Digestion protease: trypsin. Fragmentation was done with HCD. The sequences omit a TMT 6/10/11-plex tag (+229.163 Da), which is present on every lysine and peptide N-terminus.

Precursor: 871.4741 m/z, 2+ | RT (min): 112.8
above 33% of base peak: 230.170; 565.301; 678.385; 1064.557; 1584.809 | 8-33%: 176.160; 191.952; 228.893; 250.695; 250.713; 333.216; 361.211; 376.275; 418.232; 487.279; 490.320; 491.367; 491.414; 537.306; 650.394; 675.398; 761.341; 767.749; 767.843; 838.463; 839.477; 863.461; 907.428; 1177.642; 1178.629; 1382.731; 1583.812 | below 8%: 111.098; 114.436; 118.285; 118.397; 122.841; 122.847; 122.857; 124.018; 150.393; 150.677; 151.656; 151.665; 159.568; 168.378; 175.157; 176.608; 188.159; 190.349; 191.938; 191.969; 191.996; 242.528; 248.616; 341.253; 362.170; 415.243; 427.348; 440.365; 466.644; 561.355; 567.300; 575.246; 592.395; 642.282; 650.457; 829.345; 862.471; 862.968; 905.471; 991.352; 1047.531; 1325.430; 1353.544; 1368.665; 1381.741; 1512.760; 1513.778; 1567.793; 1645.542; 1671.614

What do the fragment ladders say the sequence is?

The precursor appears at m/z 871.4741 with charge 2+; its neutral mass is 1740.934 Da.

Starting from water plus a proton (19.018), the y series reads from the C-terminus:
y1 376.275: +357.257 = K(+229.16)
y2 490.320: +114.045 = N
y3 561.355: +71.035 = A
y4 675.398: +114.043 = N
y5 838.463: +163.065 = Y
y7 1064.557: +226.094 = a gap (could be E + P, in either order)
y8 1177.642: +113.085 = L/I
y10 1381.741: +204.099 = a gap (could be F + G, in either order)
Last y ion to MH+: 360.20 = M with the terminal +229.16

b series, read from the N-terminus, starting from a proton (1.007):
b1 361.211: +360.204 = M with the terminal +229.16
b2 418.232: +57.021 = G
b3 565.301: +147.069 = F
b4 678.385: +113.084 = L/I

The steps fix MGFL[226.094 Da]YNANK, where a mass stands for residues that they leave open. Any L could be I.

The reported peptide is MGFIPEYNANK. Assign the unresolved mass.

226.094 Da is PE, whose residues add up to 226.095.
The peptide's calculated mass is 1740.927 Da.

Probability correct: 99%
Assignments:
| m/z | ion |
|---|---|
| 230.170 | whole tag |
| 333.216 | a1 |
| 361.211 | b1 |
| 376.275 | y1 |
| 418.232 | b2 |
| 490.320 | y2 |
| 537.306 | a3 |
| 561.355 | y3 |
| 565.301 | b3 |
| 575.246 | PEYNA internal |
| 650.394 | a4 |
| 675.398 | y4 |
| 678.385 | b4 |
| 838.463 | y5 |
| 862.471 | parent-H2O^2+ |
| 862.968 | parent-H2O^2+ isotope |
| 1047.531 | y7-NH3 |
| 1064.557 | y7 |
| 1177.642 | y8 |
| 1381.741 | y10 |